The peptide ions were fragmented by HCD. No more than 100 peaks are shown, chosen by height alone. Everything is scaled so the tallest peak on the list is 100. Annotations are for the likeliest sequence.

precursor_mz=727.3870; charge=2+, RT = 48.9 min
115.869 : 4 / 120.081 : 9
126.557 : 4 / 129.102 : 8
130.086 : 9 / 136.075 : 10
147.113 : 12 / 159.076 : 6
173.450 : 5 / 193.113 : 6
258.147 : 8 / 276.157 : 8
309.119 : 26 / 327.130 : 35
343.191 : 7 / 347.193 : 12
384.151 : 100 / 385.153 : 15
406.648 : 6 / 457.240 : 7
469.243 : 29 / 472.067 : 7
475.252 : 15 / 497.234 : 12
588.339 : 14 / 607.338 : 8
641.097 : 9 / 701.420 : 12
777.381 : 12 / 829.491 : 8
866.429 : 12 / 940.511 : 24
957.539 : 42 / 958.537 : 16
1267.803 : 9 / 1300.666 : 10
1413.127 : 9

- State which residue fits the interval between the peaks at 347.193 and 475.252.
  The gap comes to 128.059. The residue that fits is glutamine (Q), residue mass 128.059.

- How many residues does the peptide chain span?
  It contains 13 residues.

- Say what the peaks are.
  147.11 y1; 276.16 y2; 347.19 y3; 475.25 y4; 588.34 y5; 701.42 y6; 957.54 y8; 327.13 b3; 384.15 b4; 497.23 b5; 866.43 b8; 129.10 y1-H2O; 130.09 y1-NH3; 258.15 y2-H2O; 457.24 y4-H2O; 940.51 y8-NH3; 309.12 b3-H2O; 469.24 a5; 385.15 b4 iso1; 958.54 y8 iso1

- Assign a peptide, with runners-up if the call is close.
  1. (pyro)-QSQGIQQLLQAEK: very strong

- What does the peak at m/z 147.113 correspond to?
  That's y1 at m/z 147.113, in other words the last residue (K), charge 1+.

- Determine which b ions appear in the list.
  b3, b4, b5 and b8.